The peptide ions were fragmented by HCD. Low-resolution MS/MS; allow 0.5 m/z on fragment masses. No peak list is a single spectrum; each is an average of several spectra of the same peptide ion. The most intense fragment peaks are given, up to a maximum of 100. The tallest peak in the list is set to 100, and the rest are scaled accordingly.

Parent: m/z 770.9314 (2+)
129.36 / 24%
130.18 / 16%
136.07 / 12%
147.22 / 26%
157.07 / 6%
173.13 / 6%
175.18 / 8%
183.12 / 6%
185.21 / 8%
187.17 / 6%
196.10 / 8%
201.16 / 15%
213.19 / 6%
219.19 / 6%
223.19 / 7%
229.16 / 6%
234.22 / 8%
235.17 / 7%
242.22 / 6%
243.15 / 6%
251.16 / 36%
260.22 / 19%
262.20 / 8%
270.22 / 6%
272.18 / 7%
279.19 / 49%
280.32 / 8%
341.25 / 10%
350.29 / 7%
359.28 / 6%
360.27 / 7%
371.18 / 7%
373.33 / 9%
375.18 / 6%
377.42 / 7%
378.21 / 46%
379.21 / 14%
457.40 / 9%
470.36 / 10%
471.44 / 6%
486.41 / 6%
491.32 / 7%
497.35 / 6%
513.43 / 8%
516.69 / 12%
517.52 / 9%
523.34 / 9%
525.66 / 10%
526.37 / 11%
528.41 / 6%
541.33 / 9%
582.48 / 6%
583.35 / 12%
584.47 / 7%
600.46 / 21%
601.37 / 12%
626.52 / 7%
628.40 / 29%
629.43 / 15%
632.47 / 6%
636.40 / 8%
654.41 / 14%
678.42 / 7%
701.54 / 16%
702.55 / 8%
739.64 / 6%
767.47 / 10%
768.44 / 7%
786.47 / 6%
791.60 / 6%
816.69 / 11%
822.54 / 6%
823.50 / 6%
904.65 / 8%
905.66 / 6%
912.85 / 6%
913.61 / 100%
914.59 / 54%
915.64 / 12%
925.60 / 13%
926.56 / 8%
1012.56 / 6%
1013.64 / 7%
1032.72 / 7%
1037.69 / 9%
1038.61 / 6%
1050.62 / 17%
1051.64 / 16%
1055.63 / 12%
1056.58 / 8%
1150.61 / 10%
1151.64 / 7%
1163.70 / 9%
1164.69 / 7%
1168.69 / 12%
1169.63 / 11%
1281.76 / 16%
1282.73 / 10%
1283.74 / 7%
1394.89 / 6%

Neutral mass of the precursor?
Taking the proton mass 1.00728 off the m/z and then multiplying by 2 gives 1539.848 Da.

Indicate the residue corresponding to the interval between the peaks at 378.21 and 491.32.
That is a gap of 113.11, so it matches leucine or isoleucine (L/I) (residue mass 113.08).

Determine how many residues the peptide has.
The peptide has 14 residues.

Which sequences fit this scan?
{"MFVLHPDGASLLLK": "99%"}

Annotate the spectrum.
[(147.22, "y1"), (242.22, "y2-H2O"), (243.15, "y2-NH3"), (251.16, "a2"), (260.22, "y2"), (262.20, "b2-NH3"), (279.19, "b2"), (350.29, "a3"), (360.27, "b3-H2O"), (373.33, "y3"), (378.21, "b3"), (379.21, "b3 13C"), (457.40, "y9²⁺"), (486.41, "y4"), (491.32, "b4"), (582.48, "y11²⁺"), (600.46, "a5"), (626.52, "y6-H2O"), (628.40, "b5"), (629.43, "b5 13C"), (701.54, "y7"), (702.55, "y7 13C"), (816.69, "y8"), (822.54, "b7-H2O"), (913.61, "y9"), (914.59, "y9 13C"), (1032.72, "y10-H2O"), (1050.62, "y10"), (1055.63, "b10"), (1056.58, "b10 13C"), (1150.61, "b11-H2O"), (1151.64, "b11-H2O 13C"), (1163.70, "y11"), (1164.69, "y11 13C"), (1168.69, "b11"), (1281.76, "b12"), (1282.73, "b12 13C"), (1394.89, "b13")]

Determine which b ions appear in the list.
b2, b3, b4, b5, b10, b11, b12 and b13.